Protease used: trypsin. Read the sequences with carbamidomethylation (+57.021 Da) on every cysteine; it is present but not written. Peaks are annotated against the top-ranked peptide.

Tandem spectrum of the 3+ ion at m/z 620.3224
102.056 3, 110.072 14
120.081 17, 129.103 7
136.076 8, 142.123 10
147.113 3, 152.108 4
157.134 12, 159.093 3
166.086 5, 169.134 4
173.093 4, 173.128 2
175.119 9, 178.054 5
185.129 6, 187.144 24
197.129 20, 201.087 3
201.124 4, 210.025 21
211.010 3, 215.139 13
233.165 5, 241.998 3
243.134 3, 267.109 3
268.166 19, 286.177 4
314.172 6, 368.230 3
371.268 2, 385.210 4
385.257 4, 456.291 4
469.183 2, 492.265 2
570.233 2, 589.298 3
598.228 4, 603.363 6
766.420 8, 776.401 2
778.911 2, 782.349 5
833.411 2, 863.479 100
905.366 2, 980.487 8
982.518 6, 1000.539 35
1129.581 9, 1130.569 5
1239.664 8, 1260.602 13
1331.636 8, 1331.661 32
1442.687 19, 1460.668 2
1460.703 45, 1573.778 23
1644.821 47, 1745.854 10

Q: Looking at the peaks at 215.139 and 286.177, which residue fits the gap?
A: The interval measures 71.038 and matches alanine (A), residue mass 71.037.

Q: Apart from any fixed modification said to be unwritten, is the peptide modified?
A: No, there is none to report.

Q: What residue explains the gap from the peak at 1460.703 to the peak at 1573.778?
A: Spacing 113.075 -> leucine or isoleucine (L/I), residue mass 113.084.

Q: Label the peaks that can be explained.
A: {"y1 +R": 175.119, "y3 +PI": 385.257, "y4 +A": 456.291, "y5 +F": 603.363, "y6 +Y": 766.420, "y7 +P": 863.479, "y8 +H": 1000.539, "y9 +E": 1129.581, "y11 +AM": 1331.661, "y12 +E": 1460.703, "y13 +I": 1573.778, "y14 +A": 1644.821, "y15 +T": 1745.854, "b2 +LT": 215.139, "b3 +A": 286.177, "y3-NH3": 368.230, "y8-NH3++": 492.265, "y12-H2O": 1442.687, "b2-H2O": 197.129, "b3-H2O": 268.166, "a2": 187.144, "int AI-CO": 157.134, "int TA": 173.093, "int AI": 185.129, "int EA": 201.087, "int IE": 243.134, "int EH": 267.109, "int AIE": 314.172, "int AIEA": 385.210, "int AMEH": 469.183, "Imm-E": 102.056, "Imm-H": 110.072, "Imm-F": 120.081, "Imm-Y": 136.076}

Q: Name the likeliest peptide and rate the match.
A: LTAIEAMEHPYFAPIR
Confidence: high

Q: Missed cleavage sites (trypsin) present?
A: Zero missed sites.

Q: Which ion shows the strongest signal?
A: The peak at m/z 863.479 is assigned to y7, which represents the last 7 residues (PYFAPIR), charge 1+.